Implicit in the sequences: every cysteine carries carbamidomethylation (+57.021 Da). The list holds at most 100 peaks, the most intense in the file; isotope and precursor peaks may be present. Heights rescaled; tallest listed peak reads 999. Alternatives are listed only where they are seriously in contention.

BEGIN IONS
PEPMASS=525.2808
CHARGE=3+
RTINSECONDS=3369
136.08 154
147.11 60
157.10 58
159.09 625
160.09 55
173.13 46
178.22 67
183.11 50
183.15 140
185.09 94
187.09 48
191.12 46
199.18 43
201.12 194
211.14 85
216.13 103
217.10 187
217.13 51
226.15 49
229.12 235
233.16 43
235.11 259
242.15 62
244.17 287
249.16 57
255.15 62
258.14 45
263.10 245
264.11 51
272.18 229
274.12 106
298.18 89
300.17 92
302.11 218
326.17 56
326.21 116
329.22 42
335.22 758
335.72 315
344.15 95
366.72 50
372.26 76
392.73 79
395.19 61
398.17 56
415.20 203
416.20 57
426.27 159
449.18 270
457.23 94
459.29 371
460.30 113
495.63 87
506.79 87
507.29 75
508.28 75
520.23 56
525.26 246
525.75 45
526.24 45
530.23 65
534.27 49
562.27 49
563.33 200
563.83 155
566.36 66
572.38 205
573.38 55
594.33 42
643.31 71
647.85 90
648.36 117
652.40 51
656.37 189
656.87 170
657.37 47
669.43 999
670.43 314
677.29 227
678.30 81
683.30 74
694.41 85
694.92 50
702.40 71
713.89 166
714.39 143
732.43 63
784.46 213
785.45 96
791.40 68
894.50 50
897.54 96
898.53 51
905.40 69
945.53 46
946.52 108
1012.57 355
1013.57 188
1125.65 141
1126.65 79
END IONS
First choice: FDWLDLDPLSKPK, near certain, 99%
PTMs: none
Formula: C75H112N16O21
Monoisotopic mass: 1572.8188 Da
Precursor mass error: +1.1 ppm
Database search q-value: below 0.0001
From protein: Phosphatidylinositol 4-phosphate 3-kinase C2 domain-containing subunit alpha (PIK3C2A, O00443)
Species: Homo sapiens
Fragment ions:
147.11 y1+
159.09 immonium W
160.09 immonium W iso1
173.13 LS-CO internal
183.11 LS-H2O internal
183.15 PL-CO internal
201.12 LS internal
211.14 PL internal
216.13 SK internal
226.15 y2-H2O+
229.12 LD internal
235.11 a2+
244.17 y2+
263.10 b2+
264.11 b2+ iso1
272.18 WL-CO internal
274.12 DW-CO internal
298.18 PLS internal
300.17 WL internal
302.11 DW internal
326.17 LDP internal
326.21 y6-H2O++
329.22 LSK internal
335.22 y6++
335.72 y6++ iso1
344.15 DLD internal
372.26 y3+
392.73 y7++
415.20 DWL internal
416.20 DWL internal iso1
426.27 PLSK internal
449.18 b3+
457.23 LDLD internal
459.29 y4+
460.30 y4+ iso1
506.79 y9++
507.29 y9++ iso1
530.23 DWLD internal
534.27 a4+
562.27 b4+
563.33 y10++
563.83 y10++ iso1
572.38 y5+
573.38 y5+ iso1
647.85 y11-NH3++
648.36 y11-NH3++ iso1
652.40 y6-NH3+
656.37 y11++
656.87 y11++ iso1
657.37 y11++ iso2
669.43 y6+
670.43 y6+ iso1
677.29 b5+
678.30 b5+ iso1
713.89 y12++
714.39 y12++ iso1
784.46 y7+
785.45 y7+ iso1
897.54 y8+
898.53 y8+ iso1
905.40 b7+
1012.57 y9+
1013.57 y9+ iso1
1125.65 y10+
1126.65 y10+ iso1

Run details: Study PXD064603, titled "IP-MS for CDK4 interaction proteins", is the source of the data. The specimen is from Homo sapiens. Sample details: strain: HEK-293T; material: cells; genotype: Flag empty vector; treatment: anti-Flag immunoprecipitation; time: 48 h after transfection; extract: Flag M2-agarose pull-down, SDS-PAGE. Proteins were subjected to digestion with trypsin. Measured on Orbitrap Fusion Lumos (HCD).